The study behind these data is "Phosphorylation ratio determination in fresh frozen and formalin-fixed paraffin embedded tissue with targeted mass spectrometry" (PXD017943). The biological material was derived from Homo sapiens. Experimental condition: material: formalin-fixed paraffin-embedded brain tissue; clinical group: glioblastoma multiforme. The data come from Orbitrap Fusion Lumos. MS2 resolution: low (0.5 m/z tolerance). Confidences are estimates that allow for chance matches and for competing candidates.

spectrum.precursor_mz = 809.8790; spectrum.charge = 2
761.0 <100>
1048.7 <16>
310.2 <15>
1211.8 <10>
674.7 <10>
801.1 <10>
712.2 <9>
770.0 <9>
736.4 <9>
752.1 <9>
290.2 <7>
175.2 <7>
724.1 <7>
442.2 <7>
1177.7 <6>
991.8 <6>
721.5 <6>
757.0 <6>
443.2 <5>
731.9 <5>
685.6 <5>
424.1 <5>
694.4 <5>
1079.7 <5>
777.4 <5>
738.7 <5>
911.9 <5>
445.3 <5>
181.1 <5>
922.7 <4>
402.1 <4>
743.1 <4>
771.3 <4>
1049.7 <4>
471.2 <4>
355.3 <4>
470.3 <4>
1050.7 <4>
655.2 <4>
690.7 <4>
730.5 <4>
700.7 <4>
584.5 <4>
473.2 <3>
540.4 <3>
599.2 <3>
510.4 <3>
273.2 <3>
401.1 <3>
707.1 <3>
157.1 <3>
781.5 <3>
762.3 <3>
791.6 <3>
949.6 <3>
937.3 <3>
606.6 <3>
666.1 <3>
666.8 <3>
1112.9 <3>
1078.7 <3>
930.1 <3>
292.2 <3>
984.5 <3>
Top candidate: TAHYGSLPQKS[+79.9663]HGR
Estimated probability: 0.95
Close rivals: none
Formula: C66H104N23O23P
Monoisotopic mass: 1617.7413 Da
Mass error: +1.3 ppm
Bonds covered: 4 of 13
Organism: Homo sapiens
Order taken from the database: T1-H3, G5-L7, P8-G13
Annotated peaks:
761.0 <100> p-H3PO4²⁺
1048.7 <16> y10-H3PO4
310.2 <15> b3
1211.8 <10> y11-H3PO4
674.7 <10> y12-H3PO4²⁺
801.1 <10> p-H2O²⁺
712.2 <9> b7-H2O
770.0 <9> n/a
736.4 <9> n/a
752.1 <9> n/a
290.2 <7> n/a
175.2 <7> y1
724.1 <7> n/a
442.2 <7> n/a
1177.7 <6> n/a
991.8 <6> n/a
721.5 <6> n/a
757.0 <6> n/a
443.2 <5> n/a
731.9 <5> n/a
685.6 <5> n/a
424.1 <5> n/a
694.4 <5> y6-H3PO4
1079.7 <5> n/a
777.4 <5> n/a
738.7 <5> n/a
911.9 <5> n/a
445.3 <5> n/a
181.1 <5> n/a
922.7 <4> n/a
402.1 <4> n/a
743.1 <4> n/a
771.3 <4> n/a
1049.7 <4> y10-H3PO4 13C
471.2 <4> n/a
355.3 <4> n/a
470.3 <4> n/a
1050.7 <4> n/a
655.2 <4> n/a
690.7 <4> n/a
730.5 <4> b7
700.7 <4> n/a
584.5 <4> n/a
473.2 <3> b4
540.4 <3> n/a
599.2 <3> b6-H2O
510.4 <3> n/a
273.2 <3> n/a
401.1 <3> n/a
707.1 <3> n/a
157.1 <3> y1-H2O
781.5 <3> n/a
762.3 <3> n/a
791.6 <3> y7-H3PO4
949.6 <3> n/a
937.3 <3> n/a
606.6 <3> n/a
666.1 <3> n/a
666.8 <3> n/a
1112.9 <3> n/a
1078.7 <3> n/a
930.1 <3> n/a
292.2 <3> b3-H2O
984.5 <3> y8-H2O